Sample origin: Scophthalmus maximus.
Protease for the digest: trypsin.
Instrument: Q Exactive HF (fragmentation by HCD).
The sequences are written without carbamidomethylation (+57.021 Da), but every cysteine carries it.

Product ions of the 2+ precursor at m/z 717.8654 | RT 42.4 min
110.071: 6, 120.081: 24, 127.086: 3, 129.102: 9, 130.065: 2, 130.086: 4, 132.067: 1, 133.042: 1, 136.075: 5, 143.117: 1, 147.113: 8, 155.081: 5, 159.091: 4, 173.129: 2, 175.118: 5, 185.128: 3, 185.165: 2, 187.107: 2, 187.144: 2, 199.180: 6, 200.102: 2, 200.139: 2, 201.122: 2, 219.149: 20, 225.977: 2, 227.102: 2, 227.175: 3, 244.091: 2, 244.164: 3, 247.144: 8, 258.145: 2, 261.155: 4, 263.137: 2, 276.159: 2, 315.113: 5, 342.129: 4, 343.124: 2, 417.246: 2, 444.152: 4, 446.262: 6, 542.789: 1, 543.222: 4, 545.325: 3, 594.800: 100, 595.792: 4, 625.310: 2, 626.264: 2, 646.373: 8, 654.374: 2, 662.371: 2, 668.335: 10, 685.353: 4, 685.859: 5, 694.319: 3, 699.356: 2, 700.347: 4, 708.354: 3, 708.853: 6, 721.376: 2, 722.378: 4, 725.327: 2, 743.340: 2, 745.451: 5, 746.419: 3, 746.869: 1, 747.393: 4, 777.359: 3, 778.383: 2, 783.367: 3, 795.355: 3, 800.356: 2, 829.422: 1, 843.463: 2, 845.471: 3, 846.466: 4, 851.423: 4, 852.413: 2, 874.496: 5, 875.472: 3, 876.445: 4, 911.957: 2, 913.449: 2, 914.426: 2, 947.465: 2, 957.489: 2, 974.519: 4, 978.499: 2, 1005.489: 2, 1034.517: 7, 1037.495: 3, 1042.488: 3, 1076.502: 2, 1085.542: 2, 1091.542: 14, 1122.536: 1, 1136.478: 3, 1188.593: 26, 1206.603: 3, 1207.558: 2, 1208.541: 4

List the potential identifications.
VFPGCEVTVGLEK
Match probability: 0.99

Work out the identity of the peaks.
147.113 (y1+), 276.159 (y2+), 446.262 (y4+), 545.325 (y5+), 646.373 (y6+), 745.451 (y7+), 874.496 (y8+), 1034.517 (y9+), 1091.542 (y10+), 1188.593 (y11+), 594.800 (y11++), 668.335 (y12++), 247.144 (b2+), 129.102 (y1-H2O+), 130.086 (y1-NH3+), 258.145 (y2-H2O+), 219.149 (a2+), 708.853 (prec-H2O++), 127.086 (internal-PG-CO), 155.081 (internal-PG), 173.129 (internal-VT-CO), 201.122 (internal-VT), 315.113 (internal-PGC), 444.152 (internal-PGCE), 543.222 (internal-PGCEV), 120.081 (Imm-F), 133.042 (Imm-C(cam))

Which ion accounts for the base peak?
Ion: y11++. m/z: 594.800. Corresponds to the last 11 residues (PGCEVTVGLEK), charge 2+.